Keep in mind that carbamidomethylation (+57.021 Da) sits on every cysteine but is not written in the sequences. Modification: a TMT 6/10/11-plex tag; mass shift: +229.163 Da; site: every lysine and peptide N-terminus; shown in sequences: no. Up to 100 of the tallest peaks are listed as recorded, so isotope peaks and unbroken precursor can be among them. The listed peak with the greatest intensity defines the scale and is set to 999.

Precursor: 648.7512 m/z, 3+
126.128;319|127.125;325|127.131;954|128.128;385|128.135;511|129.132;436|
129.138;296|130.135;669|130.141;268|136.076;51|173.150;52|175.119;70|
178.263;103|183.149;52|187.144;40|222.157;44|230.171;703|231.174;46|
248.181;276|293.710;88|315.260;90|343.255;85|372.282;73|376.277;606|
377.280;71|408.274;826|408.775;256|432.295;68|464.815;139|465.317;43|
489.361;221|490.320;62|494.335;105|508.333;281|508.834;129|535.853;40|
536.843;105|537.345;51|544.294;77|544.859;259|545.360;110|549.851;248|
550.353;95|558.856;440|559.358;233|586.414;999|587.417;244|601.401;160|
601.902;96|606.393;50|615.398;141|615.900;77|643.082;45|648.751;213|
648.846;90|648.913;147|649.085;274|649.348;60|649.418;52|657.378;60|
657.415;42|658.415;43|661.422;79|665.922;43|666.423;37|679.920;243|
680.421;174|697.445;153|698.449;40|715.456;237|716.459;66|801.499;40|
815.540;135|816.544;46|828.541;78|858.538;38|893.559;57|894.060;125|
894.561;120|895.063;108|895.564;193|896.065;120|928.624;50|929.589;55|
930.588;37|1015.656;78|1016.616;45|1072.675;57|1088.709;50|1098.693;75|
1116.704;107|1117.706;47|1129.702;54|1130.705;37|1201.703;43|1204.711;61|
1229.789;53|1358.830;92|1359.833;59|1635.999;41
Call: LKDISTLEPLK, probability 0.50; IKDLSTIEPLK, probability 0.50
Ions assigned, assuming the first: 376.277 y1+, 489.361 y2+, 586.414 y3+, 293.710 y3++, 715.456 y4+, 828.541 y5+, 929.589 y6+, 1016.616 y7+, 1129.702 y8+, 801.499 y10++, 343.255 b1+, 815.540 b3+, 408.274 b3++, 928.624 b4+, 464.815 b4++, 1015.656 b5+, 508.333 b5++, 1116.704 b6+, 558.856 b6++, 1229.789 b7+, 615.398 b7++, 1358.830 b8+, 679.920 b8++, 697.445 y4-H2O+, 1098.693 b6-H2O+, 549.851 b6-H2O++, 606.393 b7-H2O++, 315.260 a1+, 1088.709 a6+, 648.751 precursor+++, 230.171 intact tag, 126.128 reporter, 127.125 reporter, 127.131 reporter, 128.128 reporter, 128.135 reporter, 129.132 reporter, 129.138 reporter, 130.135 reporter, 130.141 reporter, 231.174 intact tag M+1, 377.280 y1+ M+1, 408.775 b3++ M+1, 465.317 b4++ M+1, 508.834 b5++ M+1, 550.353 b6-H2O++ M+1, 559.358 b6++ M+1, 587.417 y3+ M+1, 615.900 b7++ M+1, 649.085 precursor+++ M+1, 649.418 precursor+++ M+2, 680.421 b8++ M+1, 698.449 y4-H2O+ M+1, 716.459 y4+ M+1, 816.544 b3+ M+1, 930.588 y6+ M+1, 1117.706 b6+ M+1, 1130.705 y8+ M+1, 1359.833 b8+ M+1

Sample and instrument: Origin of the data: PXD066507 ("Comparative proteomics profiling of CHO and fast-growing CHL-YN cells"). Source species: Cricetulus griseus. Sample details: tmt channels: CHO-K1-IgG cells, CHL-YN-IgG cells, lung tissue (triplicates); fraction: 24. Digestion protease: trypsin. Setup: Orbitrap Fusion Lumos, HCD.